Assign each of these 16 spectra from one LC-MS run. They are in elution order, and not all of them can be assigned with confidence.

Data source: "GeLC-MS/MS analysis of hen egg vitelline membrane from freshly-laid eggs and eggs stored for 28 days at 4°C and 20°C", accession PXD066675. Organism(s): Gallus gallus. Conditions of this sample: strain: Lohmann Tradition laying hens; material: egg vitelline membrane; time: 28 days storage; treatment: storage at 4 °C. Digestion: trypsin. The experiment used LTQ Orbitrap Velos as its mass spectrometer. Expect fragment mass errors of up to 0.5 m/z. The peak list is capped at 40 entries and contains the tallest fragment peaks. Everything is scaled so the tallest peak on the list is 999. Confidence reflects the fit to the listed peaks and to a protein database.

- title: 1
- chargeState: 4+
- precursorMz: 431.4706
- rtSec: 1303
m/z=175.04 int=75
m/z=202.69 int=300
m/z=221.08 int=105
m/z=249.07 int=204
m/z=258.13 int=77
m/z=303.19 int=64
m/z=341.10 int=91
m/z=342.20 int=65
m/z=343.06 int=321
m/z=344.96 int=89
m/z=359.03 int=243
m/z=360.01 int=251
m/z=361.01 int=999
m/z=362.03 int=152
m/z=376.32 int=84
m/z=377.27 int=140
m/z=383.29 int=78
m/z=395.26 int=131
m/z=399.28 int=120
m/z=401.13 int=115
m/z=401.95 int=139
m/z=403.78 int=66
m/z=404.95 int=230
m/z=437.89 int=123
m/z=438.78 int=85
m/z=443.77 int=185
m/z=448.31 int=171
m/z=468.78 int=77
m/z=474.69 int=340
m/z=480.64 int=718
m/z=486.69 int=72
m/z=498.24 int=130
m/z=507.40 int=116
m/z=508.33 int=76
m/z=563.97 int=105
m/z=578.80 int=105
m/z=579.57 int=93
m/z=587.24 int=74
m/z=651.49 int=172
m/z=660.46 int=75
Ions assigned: 175.04 (y1) | 202.69 (y3++) | 249.07 (b2-H2O) | 303.19 (y2) | 376.32 (y9+++) | 395.26 (b3) | 443.77 (y11+++) | 474.69 (b8++) | 507.40 (y8++) | 563.97 (y9++) | 651.49 (b11-H2O++) | 660.46 (b11++)
Putative peptide: EHQAMLHTLEETKR
Estimated probability: 0.99
Mods: none; Chemical formula: C72H119N23O24S; Error: +0.8 ppm; Intensity explained: 27%; Bonds covered: 7 of 13; Stretches of unproven order: E1-Q3, A4-M5, H7-T8, L9-E11

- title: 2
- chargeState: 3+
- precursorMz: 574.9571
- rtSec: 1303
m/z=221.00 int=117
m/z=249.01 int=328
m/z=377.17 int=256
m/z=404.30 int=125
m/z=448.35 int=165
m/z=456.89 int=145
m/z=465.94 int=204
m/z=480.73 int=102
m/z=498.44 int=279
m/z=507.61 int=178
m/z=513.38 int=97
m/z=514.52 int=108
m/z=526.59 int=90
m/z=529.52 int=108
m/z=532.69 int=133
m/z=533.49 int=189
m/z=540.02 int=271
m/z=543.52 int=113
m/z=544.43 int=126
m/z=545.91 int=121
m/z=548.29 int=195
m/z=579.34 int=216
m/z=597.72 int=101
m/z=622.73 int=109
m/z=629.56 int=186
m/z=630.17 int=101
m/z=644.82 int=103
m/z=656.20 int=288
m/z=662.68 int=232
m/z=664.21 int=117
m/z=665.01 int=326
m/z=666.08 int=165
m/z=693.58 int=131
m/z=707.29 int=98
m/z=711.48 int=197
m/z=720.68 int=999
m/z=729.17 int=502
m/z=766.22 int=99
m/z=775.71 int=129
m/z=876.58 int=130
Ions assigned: 404.30 (y3) | 448.35 (b4-H2O) | 507.61 (y8++) | 533.49 (y4) | 579.34 (b5-H2O) | 629.56 (y10++) | 665.01 (y11++) | 729.17 (y12++) | 766.22 (b13-H2O++) | 876.58 (y7)
Putative peptide: EHQAMLHTLEETKR
Estimated probability: 0.99
Mods: none; Chemical formula: C72H119N23O24S; Error: -1.4 ppm; Intensity explained: 28%; Bonds covered: 7 of 13; Stretches of unproven order: E1-H2, M5-L6, T8-E10, T12-R14

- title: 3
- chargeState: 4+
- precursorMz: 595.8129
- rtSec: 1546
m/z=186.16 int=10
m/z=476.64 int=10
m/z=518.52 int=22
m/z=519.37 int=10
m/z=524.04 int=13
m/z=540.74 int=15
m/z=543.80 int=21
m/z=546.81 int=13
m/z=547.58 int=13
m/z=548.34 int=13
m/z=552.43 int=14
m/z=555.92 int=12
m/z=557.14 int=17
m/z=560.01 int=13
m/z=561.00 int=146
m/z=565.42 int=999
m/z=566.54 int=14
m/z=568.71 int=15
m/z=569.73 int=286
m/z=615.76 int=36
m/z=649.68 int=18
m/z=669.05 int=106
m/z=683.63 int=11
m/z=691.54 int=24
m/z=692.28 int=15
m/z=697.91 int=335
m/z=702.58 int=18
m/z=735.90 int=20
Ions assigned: no ion series assigned
Putative peptide: unknown

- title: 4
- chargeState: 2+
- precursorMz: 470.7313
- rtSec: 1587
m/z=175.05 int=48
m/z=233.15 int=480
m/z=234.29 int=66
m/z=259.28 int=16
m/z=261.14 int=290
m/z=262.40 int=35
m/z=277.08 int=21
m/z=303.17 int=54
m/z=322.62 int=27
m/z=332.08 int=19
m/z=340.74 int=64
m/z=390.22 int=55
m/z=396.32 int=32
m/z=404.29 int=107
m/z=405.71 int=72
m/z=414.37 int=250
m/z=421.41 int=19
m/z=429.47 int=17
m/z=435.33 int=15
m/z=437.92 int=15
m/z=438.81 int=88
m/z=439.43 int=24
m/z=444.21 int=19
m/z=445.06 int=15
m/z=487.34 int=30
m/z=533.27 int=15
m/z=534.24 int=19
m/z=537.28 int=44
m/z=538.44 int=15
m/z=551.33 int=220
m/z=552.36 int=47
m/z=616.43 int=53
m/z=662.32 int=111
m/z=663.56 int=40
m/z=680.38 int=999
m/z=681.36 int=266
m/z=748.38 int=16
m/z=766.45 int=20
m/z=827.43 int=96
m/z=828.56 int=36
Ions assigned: 175.05 (y1) | 233.15 (a2) | 261.14 (b2) | 303.17 (y2) | 340.74 (y5++) | 390.22 (b3) | 404.29 (y3) | 414.37 (y6++) | 533.27 (y4-H2O) | 537.28 (b4) | 538.44 (b4 isotope) | 551.33 (y4) | 552.36 (y4 isotope) | 662.32 (y5-H2O) | 680.38 (y5) | 681.36 (y5 isotope) | 748.38 (b6-H2O) | 766.45 (b6) | 827.43 (y6) | 828.56 (y6 isotope)
Putative peptide: LFEM[+15.9949]TQR
Estimated probability: 0.99
Mods: oxidation on M4; Chemical formula: C40H65N11O13S; Error: -0.4 ppm; Intensity explained: 83%; Bonds covered: 6 of 6; Stretches of unproven order: none

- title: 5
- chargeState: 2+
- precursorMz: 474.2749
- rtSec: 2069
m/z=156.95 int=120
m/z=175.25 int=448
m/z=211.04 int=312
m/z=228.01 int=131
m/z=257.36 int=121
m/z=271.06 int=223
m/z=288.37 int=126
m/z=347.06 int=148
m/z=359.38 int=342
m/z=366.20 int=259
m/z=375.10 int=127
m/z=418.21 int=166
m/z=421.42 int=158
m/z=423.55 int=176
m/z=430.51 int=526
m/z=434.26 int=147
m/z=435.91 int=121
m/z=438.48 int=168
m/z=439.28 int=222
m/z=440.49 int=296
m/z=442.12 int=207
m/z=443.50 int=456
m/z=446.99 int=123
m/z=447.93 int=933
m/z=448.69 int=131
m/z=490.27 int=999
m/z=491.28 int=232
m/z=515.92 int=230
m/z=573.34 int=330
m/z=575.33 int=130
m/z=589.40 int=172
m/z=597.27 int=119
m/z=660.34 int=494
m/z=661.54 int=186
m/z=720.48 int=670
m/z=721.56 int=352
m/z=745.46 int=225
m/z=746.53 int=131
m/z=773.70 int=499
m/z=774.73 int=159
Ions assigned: 175.25 (y1) | 228.01 (b2) | 288.37 (y2) | 359.38 (y3) | 375.10 (b3) | 490.27 (b4) | 491.28 (b4 isotope) | 573.34 (y5) | 589.40 (b5) | 660.34 (b6) | 661.54 (b6 isotope) | 720.48 (y6) | 721.56 (y6 isotope) | 773.70 (b7) | 774.73 (b7 isotope)
Putative peptide: ARFDVALR
Estimated probability: 0.99
Mods: none; Chemical formula: C42H70N14O11; Error: +0.4 ppm; Intensity explained: 47%; Bonds covered: 6 of 7; Species: Gallus gallus; Stretches of unproven order: A1-R2

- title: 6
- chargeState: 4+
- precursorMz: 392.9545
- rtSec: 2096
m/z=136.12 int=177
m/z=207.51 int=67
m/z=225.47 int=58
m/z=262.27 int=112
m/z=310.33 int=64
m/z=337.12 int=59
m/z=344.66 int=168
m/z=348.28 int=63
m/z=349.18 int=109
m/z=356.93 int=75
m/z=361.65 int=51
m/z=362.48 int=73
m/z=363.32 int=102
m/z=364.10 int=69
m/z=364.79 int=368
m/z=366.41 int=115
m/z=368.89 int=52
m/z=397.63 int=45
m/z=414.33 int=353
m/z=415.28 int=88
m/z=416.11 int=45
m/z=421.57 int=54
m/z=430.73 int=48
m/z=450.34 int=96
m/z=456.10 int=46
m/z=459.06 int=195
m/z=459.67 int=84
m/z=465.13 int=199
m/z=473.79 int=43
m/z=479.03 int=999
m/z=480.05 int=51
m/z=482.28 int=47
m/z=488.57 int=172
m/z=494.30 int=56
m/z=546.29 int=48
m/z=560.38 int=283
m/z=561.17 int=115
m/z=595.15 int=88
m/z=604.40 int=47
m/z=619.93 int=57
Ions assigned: 136.12 (imm(Y)) | 262.27 (y2) | 356.93 (b6++) | 363.32 (y3) | 450.34 (y4) | 479.03 (b8++) | 560.38 (b9++)
Putative peptide: ASHFIRPFYSTSR
Estimated probability: 0.95
Mods: none; Chemical formula: C72H105N21O19; Error: -0.4 ppm; Intensity explained: 37%; Bonds covered: 5 of 12; Species: Gallus gallus; Stretches of unproven order: A1-R6, P7-F8, S12-R13

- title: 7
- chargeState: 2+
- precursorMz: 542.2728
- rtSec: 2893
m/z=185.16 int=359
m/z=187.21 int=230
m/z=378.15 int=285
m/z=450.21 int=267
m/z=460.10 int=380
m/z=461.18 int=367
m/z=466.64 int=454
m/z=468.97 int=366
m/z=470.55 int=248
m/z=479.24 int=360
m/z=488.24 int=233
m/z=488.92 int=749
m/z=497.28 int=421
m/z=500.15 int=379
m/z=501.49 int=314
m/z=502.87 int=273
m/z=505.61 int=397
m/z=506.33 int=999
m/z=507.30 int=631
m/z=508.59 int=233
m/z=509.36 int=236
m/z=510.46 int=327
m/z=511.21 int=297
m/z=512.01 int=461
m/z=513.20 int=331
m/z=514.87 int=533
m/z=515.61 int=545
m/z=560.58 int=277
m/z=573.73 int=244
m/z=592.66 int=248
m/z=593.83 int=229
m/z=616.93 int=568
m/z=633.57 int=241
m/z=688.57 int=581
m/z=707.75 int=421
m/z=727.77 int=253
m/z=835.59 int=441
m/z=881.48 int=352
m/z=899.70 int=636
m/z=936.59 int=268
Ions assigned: 185.16 (b2) | 378.15 (y3-H2O) | 450.21 (y7++) | 688.57 (b6) | 835.59 (b7) | 899.70 (y7) | 936.59 (b8)
Putative peptide: IAFKVEM[+15.9949]TE
Estimated probability: 0.75
Competing matches: another sequence or form (prob. 0.25)

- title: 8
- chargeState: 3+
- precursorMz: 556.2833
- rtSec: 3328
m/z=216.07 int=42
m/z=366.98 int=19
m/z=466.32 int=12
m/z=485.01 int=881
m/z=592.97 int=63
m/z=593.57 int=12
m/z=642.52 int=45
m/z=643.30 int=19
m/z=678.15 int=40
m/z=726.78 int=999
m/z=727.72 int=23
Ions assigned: 216.07 (b2) | 485.01 (y12+++) | 592.97 (y9++) | 642.52 (y10++) | 678.15 (y11++) | 726.78 (y12++)
Putative peptide: TNPAVIPIEC[+57.0215]HYPR
Estimated probability: 0.90
Mods: carbamidomethylation on C10; Chemical formula: C74H115N21O21S; Error: -1.0 ppm; Intensity explained: 96%; Bonds covered: 4 of 13; Species: Gallus gallus; Stretches of unproven order: T1-N2, I6-R14

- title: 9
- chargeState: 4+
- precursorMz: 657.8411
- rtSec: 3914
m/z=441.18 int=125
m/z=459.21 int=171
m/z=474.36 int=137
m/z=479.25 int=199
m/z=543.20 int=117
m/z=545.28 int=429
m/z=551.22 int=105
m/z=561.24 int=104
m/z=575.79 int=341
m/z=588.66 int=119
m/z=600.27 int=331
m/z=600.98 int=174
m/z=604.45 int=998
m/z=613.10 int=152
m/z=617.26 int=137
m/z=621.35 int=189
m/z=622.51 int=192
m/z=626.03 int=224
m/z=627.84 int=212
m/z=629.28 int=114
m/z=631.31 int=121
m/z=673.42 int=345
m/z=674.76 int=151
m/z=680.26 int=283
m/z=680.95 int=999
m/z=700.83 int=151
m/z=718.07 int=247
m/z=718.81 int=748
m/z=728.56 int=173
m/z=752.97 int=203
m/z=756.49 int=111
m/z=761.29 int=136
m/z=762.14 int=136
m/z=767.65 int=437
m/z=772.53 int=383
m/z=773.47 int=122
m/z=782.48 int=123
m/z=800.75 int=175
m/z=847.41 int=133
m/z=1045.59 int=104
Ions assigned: 459.21 (b4-H2O) | 551.22 (y17+++) | 629.28 (b6-H2O) | 718.81 (y15++) | 772.53 (y8) | 773.47 (y8 isotope) | 782.48 (y16++) | 847.41 (b8-H2O)
Putative peptide: ETVM[+15.9949]LGAFISKPSASHPSGSGTVVPR
Estimated probability: 0.90
Mods: oxidation on M4; Chemical formula: C114H186N32O37S; Error: -0.9 ppm; Intensity explained: 19%; Bonds covered: 4 of 25; Species: Gallus gallus; Stretches of unproven order: E1-I9, P12-S18, G19-R26

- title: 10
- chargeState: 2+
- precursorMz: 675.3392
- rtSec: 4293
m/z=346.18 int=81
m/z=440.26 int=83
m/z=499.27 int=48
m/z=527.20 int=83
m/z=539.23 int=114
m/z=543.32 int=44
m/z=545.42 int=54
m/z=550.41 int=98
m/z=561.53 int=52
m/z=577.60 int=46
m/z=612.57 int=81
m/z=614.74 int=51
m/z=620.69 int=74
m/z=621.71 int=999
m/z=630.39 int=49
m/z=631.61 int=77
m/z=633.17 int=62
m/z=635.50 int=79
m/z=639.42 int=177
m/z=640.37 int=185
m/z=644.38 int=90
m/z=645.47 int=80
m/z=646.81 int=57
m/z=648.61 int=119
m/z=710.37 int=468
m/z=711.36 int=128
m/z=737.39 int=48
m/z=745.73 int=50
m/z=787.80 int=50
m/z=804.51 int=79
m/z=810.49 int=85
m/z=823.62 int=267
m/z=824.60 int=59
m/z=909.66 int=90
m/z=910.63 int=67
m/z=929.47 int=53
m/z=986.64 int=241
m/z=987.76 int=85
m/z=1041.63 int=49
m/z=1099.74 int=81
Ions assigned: 346.18 (b3-H2O) | 499.27 (a4) | 527.20 (b4) | 550.41 (y10++) | 612.57 (a5) | 639.42 (y6) | 640.37 (b5) | 710.37 (y7) | 823.62 (y8) | 824.60 (y8 isotope) | 986.64 (y9) | 987.76 (y9 isotope) | 1041.63 (b9-H2O) | 1099.74 (y10)
Putative peptide: YSIYIANYASGK
Estimated probability: 0.90
Mods: none; Chemical formula: C63H92N14O19; Error: -1.8 ppm; Intensity explained: 42%; Bonds covered: 5 of 11; Stretches of unproven order: Y1-S2, N7-K12

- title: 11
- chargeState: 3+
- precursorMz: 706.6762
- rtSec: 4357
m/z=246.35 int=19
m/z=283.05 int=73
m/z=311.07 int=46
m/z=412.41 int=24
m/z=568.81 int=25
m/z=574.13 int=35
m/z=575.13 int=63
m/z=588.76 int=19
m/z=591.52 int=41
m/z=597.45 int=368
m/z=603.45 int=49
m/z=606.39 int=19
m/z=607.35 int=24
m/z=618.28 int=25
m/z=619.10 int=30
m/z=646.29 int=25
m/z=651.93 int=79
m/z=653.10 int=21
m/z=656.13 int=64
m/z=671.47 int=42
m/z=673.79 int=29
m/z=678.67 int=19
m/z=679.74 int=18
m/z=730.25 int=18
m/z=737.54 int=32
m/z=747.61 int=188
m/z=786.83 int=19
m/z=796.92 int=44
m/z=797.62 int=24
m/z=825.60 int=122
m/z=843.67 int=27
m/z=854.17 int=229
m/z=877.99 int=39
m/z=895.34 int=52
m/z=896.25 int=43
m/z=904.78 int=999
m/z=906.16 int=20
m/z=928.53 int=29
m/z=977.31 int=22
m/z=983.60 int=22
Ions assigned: 283.05 (a2) | 311.07 (b2) | 568.81 (y10++) | 575.13 (y5) | 597.45 (y17-H2O+++ or a6) | 607.35 (b6-H2O) | 618.28 (y11++) | 646.29 (y6) | 747.61 (y13++) | 796.92 (y14++) | 825.60 (y15++) | 854.17 (y16++) | 904.78 (y17++)
Putative peptide: FYTGGVEEVNFKTAAEEAR
Estimated probability: 0.99
Mods: none; Chemical formula: C94H140N24O32; Error: +0.1 ppm; Intensity explained: 72%; Bonds covered: 9 of 18; Stretches of unproven order: F1-Y2, N10-T13, A15-R19

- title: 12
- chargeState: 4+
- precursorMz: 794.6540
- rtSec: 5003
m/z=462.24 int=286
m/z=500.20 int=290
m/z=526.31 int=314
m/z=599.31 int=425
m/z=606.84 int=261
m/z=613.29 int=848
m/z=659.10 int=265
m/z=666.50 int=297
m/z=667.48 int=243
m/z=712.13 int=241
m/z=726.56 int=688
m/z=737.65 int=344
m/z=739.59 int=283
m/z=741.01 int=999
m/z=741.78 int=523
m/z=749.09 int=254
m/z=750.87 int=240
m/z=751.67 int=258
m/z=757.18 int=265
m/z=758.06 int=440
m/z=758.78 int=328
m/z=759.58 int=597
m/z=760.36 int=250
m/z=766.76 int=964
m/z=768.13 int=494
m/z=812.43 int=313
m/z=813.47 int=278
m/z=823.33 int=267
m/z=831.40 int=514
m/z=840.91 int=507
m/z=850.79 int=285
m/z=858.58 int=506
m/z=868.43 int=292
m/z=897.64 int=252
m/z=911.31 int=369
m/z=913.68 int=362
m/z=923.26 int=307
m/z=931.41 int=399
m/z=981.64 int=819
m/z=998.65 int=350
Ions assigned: 462.24 (y4) | 599.31 (y5) | 659.10 (y12++) | 666.50 (b12++) | 758.78 (y14++) | 766.76 (b14++) | 812.43 (y7) | 823.33 (y15++) | 831.40 (b15++) | 858.58 (b7) | 911.31 (y8) | 923.26 (y17++) | 998.65 (y9)
Putative peptide: VVRFDKLPGFGDSIEAQC[+57.0215]GTSVNVHSSLR
Estimated probability: 0.90
Mods: carbamidomethylation on C18; Chemical formula: C137H219N41O44S; Error: -0.4 ppm; Intensity explained: 32%; Bonds covered: 10 of 28; Stretches of unproven order: V1-L7, P8-D12, S13-I14, A16-Q17, C18-T20, N23-V24, S26-R29

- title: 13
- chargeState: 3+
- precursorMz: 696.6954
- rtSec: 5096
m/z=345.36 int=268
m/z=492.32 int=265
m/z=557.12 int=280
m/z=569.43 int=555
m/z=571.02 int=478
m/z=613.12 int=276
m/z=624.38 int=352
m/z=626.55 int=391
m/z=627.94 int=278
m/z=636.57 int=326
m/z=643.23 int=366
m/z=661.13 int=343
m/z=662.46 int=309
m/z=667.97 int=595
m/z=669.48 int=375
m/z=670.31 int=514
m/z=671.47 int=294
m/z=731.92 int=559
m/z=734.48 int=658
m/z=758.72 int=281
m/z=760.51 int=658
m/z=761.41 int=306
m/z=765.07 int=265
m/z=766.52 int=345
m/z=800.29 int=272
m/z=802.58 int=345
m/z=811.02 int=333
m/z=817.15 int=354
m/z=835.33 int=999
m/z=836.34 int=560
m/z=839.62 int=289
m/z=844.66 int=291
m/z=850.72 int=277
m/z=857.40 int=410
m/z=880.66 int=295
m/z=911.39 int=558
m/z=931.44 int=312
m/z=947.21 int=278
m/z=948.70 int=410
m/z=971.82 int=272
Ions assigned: 569.43 (b5) | 571.02 (b10++) | 734.48 (y6) | 760.51 (y13++) | 817.15 (y14++) | 835.33 (y7) | 836.34 (y7 isotope) | 850.72 (b15++) | 880.66 (b8-H2O) | 948.70 (y8) | 971.82 (b17++)
Putative peptide: DKIVISQNELLTDDDELK
Estimated probability: 0.90
Mods: none; Chemical formula: C89H150N22O35; Error: +0.5 ppm; Intensity explained: 35%; Bonds covered: 7 of 17; Stretches of unproven order: D1-V4, S6-L10, E16-L17

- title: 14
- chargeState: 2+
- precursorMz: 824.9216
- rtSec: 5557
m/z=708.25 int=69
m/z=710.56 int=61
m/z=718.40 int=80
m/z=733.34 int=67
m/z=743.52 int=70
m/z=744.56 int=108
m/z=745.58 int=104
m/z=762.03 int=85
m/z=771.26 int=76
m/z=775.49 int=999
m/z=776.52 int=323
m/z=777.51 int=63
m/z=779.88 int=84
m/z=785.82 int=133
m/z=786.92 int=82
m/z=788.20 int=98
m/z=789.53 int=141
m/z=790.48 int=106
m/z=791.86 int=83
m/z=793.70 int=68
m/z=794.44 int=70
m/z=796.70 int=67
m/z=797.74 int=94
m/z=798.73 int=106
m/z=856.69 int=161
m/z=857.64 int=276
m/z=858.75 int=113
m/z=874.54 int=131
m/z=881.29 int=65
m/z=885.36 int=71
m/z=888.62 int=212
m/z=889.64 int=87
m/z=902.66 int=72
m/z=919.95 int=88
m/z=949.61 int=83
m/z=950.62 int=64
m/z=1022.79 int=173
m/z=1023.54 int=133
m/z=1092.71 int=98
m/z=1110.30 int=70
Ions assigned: 743.52 (b7-H2O) | 744.56 (b7-NH3) | 775.49 (y7) | 776.52 (y7 isotope) | 857.64 (b8-NH3) | 858.75 (b8-NH3 isotope) | 874.54 (b8) | 888.62 (y8) | 889.64 (y8 isotope) | 1092.71 (y10)
Putative peptide: IIDNTGFLPGPYEGR
Estimated probability: 0.60
Competing matches: another sequence or form (prob. 0.40)

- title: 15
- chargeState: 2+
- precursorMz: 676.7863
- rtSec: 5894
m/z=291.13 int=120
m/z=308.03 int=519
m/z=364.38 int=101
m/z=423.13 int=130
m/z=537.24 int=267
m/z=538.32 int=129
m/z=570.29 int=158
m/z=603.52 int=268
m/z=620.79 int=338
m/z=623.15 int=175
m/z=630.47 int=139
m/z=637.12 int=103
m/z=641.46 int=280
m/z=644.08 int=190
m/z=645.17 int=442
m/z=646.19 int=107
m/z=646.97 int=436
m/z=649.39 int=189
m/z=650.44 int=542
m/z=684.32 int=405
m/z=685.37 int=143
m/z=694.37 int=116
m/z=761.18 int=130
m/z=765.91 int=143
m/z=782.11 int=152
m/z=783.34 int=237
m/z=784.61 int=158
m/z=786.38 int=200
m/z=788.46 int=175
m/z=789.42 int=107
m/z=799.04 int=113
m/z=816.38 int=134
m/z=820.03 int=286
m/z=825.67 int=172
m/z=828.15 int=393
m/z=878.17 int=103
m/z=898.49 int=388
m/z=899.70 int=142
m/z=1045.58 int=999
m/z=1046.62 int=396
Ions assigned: 308.03 (b2) | 423.13 (y3) | 537.24 (y4) | 538.32 (y4 isotope) | 570.29 (b4) | 603.52 (y9++) | 684.32 (y5) | 685.37 (y5 isotope) | 783.34 (y6) | 816.38 (b6) | 898.49 (y7) | 1045.58 (y8) | 1046.62 (y8 isotope)
Putative peptide: FC[+57.0215]FDVFNEM[+15.9949]K
Estimated probability: 0.99
Mods: carbamidomethylation on C2 and oxidation on M9; Chemical formula: C61H85N13O18S2; Error: +0.3 ppm; Intensity explained: 43%; Bonds covered: 7 of 9; Stretches of unproven order: E8-K10

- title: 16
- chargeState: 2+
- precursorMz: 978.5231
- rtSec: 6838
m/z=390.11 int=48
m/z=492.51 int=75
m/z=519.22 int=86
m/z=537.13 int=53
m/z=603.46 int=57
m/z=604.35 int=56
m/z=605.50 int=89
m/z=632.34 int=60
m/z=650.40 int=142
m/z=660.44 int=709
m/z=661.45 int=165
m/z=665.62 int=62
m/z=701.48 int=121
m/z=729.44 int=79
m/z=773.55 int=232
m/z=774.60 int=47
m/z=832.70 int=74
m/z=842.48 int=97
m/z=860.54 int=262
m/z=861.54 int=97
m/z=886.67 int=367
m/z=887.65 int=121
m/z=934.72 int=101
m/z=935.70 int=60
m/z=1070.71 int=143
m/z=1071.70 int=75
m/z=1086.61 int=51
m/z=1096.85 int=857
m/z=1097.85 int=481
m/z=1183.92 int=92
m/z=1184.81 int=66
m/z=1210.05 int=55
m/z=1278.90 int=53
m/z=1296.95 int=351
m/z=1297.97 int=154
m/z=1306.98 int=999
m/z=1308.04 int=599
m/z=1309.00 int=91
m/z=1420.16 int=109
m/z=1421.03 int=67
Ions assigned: 519.22 (b5-H2O) | 603.46 (y5) | 605.50 (y11++) | 632.34 (b6-H2O) | 650.40 (b6) | 660.44 (y6) | 661.45 (y6 isotope) | 729.44 (b7-H2O) | 773.55 (y7) | 774.60 (y7 isotope) | 832.70 (a8) | 842.48 (b8-H2O) | 860.54 (b8) | 861.54 (b8 isotope) | 886.67 (y8) | 887.65 (y8 isotope) | 1070.71 (b10) | 1071.70 (b10 isotope) | 1096.85 (y10) | 1097.85 (y10 isotope) | 1183.92 (b11) | 1184.81 (b11 isotope) | 1210.05 (y11) | 1278.90 (b12-H2O) | 1296.95 (b12) | 1297.97 (b12 isotope) | 1306.98 (y12) | 1308.04 (y12 isotope) | 1420.16 (y13) | 1421.03 (y13 isotope)
Putative peptide: FC[+57.0215]GGDLPLPILIGSNNIR
Estimated probability: 0.90
Mods: carbamidomethylation on C2; Chemical formula: C87H142N24O25S; Error: +0.9 ppm; Intensity explained: 90%; Bonds covered: 8 of 17; Species: Gallus gallus; Stretches of unproven order: F1-D5, P9-I10, S14-R18